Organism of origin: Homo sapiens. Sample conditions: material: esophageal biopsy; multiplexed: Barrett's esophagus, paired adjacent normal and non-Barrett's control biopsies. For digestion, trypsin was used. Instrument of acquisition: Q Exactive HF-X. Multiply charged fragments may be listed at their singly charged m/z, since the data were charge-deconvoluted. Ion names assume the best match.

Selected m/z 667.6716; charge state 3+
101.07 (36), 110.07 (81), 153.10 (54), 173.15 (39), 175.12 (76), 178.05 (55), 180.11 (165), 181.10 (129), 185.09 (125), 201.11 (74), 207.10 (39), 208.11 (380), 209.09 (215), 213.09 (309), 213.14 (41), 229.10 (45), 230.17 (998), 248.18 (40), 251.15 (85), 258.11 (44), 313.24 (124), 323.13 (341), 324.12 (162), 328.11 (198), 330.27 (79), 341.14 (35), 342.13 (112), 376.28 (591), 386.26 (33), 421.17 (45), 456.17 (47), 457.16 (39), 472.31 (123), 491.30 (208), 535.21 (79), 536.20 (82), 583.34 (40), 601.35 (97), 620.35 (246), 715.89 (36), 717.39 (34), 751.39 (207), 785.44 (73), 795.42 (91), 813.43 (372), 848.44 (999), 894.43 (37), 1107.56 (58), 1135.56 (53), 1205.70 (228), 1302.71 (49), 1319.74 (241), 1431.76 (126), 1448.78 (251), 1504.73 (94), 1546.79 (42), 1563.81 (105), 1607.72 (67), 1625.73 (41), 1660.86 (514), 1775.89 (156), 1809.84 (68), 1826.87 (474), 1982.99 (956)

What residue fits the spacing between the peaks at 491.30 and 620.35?
The observed gap, 129.05, agrees with the residue mass of glutamate (E), 129.04.

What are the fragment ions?
y1 at 376.28 | y2 at 491.30 | y3 at 620.35 | y4 at 751.39 | y5 at 848.44 | y6 at 1205.70 | y7 at 1319.74 | y8 at 1448.78 | y9 at 1563.81 | y10 at 1660.86 | y11 at 1775.89 | b3 at 341.14 | b12 at 1625.73 | y7-17 at 1302.71 | y8-17 at 1431.76 | y8-18(2+) at 715.89 | y9-17 at 1546.79 | b2-18 at 208.11 | b2-17 at 209.09 | b3-18 at 323.13 | b3-17 at 324.12 | b4-17 at 421.17 | b5-18 at 535.21 | b5-17 at 536.20 | b8-18 at 1135.56 | b12-18 at 1607.72 | a1 at 101.07 | internal-PD-28 at 185.09 | internal-PM-28 at 201.11 | internal-PD at 213.09 | internal-PM at 229.10 | internal-DPD at 328.11 | internal-PDE at 342.13 | internal-PDEN at 456.17 | internal-DPDE at 457.16 | internal-NK(tmt) at 472.31 | internal-ENK(tmt)-18 at 583.34 | internal-ENK(tmt) at 601.35 | internal-PDENK(tmt) at 813.43 | cleaved tag at 230.17

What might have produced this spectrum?
1) QPDPDENK(tmt)PMEDK(tmt) - 99%